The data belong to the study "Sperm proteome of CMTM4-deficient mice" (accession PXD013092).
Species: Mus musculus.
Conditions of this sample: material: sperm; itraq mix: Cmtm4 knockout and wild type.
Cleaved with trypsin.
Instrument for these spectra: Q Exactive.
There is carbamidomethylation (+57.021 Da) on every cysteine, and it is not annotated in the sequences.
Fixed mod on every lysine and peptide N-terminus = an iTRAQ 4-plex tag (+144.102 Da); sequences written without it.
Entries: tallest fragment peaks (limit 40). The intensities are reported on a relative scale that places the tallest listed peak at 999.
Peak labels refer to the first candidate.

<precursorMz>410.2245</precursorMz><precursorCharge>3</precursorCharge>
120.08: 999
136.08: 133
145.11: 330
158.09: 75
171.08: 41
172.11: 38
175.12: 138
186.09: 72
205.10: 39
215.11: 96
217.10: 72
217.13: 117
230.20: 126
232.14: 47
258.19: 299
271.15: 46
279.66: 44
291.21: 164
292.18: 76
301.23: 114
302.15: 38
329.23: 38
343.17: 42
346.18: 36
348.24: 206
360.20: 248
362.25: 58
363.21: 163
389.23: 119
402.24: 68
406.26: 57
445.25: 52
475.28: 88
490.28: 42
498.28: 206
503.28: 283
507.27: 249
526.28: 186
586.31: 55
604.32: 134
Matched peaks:
- immonium F, 120.08
- immonium Y, 136.08
- tag ion, 145.11
- y_1-NH3, 158.09
- y_1, 175.12
- internal FG, 205.10
- y_2-NH3, 215.11
- y_2, 232.14
- b_1, 292.18
- internal PFG, 302.15
- y_4-NH3, 343.17
- y_4, 360.20
- b_2, 363.21
- a_3, 498.28
- y_5, 507.27
- b_3, 526.28
- y_6, 604.32
Ranking:
- FAYVPFGAGR - secure, 99%
Formula: C57[13C]3H85N14[15N]O13
Theoretical neutral mass: 1227.6522 Da
Intensity explained: 59%
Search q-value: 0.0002
Protein: Lanosterol 14-alpha demethylase (Cyp51a1, Q8K0C4)
Residues: 437-446
Taxon: Mus musculus
Neutral mass: 1227.652 Da
Order taken from the database: G7-A8